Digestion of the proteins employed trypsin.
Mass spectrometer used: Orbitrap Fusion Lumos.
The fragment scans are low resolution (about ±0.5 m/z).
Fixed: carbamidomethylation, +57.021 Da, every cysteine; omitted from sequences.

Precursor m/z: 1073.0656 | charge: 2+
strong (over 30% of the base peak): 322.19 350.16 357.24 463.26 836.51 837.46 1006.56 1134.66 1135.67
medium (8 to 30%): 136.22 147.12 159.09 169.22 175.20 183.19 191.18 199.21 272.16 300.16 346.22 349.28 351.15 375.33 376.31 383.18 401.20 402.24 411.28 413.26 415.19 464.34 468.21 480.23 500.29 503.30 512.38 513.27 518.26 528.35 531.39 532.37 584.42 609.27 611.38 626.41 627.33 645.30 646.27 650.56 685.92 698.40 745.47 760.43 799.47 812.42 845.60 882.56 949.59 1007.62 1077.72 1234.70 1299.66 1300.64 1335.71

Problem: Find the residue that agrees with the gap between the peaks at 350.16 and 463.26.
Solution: For a gap of 113.10, the match is leucine or isoleucine (L/I), with residue mass 113.08.

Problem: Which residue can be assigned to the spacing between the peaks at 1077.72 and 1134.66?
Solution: Gap 56.94: glycine (G), residue mass 57.02.

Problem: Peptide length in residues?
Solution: The peptide has 19 residues.

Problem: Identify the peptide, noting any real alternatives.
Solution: YWLYNATVGAGLPINHTVR - very strong

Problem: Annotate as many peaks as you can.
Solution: 175.20 y1 +R, 375.33 y3 +TV, 512.38 y4 +H, 836.51 y7 +PIN, 949.59 y8 +L, 1006.56 y9 +G, 1077.72 y10 +A, 1134.66 y11 +G, 760.43 y15(2+), 350.16 b2 +YW, 463.26 b3 +L, 357.24 y3-H2O, 322.19 a2, 609.27 y5-NH3 or b4-NH3, 626.41 y5 or b4, 159.09 imm W, 351.15 b2 M+1, 837.46 y7 M+1, 1007.62 y9 M+1

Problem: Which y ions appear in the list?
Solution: y1, y3, y4, y7, y8, y9, y10, y11 and y15.

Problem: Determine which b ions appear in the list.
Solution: b2 and b3.

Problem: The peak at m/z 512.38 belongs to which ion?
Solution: The signal at m/z 512.38 corresponds to y4, namely the last 4 residues (HTVR), charge 1+.

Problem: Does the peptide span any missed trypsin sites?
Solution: Zero.